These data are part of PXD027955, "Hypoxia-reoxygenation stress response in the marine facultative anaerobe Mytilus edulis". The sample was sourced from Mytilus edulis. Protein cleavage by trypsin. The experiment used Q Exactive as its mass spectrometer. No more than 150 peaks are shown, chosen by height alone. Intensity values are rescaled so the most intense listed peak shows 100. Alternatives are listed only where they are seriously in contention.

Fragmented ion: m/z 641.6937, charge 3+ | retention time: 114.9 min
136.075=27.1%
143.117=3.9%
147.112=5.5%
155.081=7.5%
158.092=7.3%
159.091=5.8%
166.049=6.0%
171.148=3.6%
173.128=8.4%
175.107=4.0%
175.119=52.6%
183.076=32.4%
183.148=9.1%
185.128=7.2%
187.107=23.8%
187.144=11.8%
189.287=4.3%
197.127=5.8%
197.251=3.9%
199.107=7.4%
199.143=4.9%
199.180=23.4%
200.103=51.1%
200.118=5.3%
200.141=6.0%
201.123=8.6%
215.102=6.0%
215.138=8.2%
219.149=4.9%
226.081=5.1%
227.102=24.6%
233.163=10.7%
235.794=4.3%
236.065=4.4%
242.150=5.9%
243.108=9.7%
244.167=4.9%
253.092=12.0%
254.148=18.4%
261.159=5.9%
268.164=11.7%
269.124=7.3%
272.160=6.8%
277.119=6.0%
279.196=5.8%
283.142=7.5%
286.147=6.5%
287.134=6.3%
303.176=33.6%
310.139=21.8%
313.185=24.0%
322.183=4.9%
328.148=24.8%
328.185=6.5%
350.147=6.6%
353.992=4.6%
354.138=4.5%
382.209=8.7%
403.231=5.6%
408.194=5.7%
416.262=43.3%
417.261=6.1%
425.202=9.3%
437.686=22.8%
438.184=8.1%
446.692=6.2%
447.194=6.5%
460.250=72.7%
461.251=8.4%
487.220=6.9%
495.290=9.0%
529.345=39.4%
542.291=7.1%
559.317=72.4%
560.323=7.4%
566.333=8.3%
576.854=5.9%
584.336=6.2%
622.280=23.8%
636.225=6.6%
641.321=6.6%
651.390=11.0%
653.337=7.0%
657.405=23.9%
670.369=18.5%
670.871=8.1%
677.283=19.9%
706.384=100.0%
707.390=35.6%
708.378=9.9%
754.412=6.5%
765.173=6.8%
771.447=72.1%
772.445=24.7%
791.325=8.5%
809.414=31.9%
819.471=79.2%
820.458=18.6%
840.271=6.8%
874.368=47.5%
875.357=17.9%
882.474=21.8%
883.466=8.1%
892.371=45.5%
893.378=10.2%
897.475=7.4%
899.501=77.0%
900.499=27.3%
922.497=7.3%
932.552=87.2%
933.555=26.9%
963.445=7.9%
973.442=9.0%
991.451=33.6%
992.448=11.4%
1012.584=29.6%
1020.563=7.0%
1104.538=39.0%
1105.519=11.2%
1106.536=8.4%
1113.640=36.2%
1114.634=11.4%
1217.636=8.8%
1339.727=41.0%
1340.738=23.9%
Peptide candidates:
1) AQLASLPETLQNQLLQR | 99%
Error: +0.4 ppm
Cleavages seen: 12 of 16
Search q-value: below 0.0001
Taxon: Mytilus edulis
Measured neutral mass: 1922.059 Da
Labelled peaks: 899.501 is y7, 771.447 is y6, 175.119 is y1, 200.103 is b2, 416.262 is y3, 1339.727 is y11, 529.345 is y4, 1113.640 is y9, 303.176 is y2, 183.076 is b2-NH3, 1012.584 is y8, 900.499 is y7 isotope, 328.148 is internal-PET, 772.445 is y6 isotope, 313.185 is b3, 657.405 is y5, 1340.738 is y11 isotope, 310.139 is internal-PET-H2O, 882.474 is y7-NH3, 670.369 is y11++, 254.148 is internal-LAS-H2O, 1114.634 is y9 isotope, 566.333 is b6-H2O, 670.871 is y11++ isotope, 158.092 is y1-NH3, 272.160 is internal-LAS, 754.412 is y6-NH3, 286.147 is y2-NH3, 584.336 is b6, 200.118 is y3-NH3++